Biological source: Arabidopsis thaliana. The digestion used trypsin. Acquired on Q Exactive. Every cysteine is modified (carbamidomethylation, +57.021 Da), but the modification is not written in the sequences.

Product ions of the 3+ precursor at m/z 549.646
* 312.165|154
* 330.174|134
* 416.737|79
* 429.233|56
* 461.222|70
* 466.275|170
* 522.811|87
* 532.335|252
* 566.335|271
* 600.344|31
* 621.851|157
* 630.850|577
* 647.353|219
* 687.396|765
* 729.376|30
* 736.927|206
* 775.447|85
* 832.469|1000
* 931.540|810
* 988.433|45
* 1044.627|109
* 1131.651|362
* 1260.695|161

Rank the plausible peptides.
{"SSVLESIVGKDFLPR": "secure, 99%"}

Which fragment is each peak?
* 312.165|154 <?>
* 330.174|134 <?>
* 416.737|79 <y7++>
* 429.233|56 <internal-SVLE>
* 461.222|70 <?>
* 466.275|170 <y8++>
* 522.811|87 <y9++>
* 532.335|252 <?>
* 566.335|271 <y10++>
* 600.344|31 <?>
* 621.851|157 <y11-H2O++>
* 630.850|577 <y11++>
* 647.353|219 <y5>
* 687.396|765 <y12++>
* 729.376|30 <?>
* 736.927|206 <y13++>
* 775.447|85 <y6>
* 832.469|1000 <y7>
* 931.540|810 <y8>
* 988.433|45 <?>
* 1044.627|109 <y9>
* 1131.651|362 <y10>
* 1260.695|161 <y11>

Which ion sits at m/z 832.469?
The peak at m/z 832.469 is the ion y7, which here means the last 7 residues (GKDFLPR), charge 1+.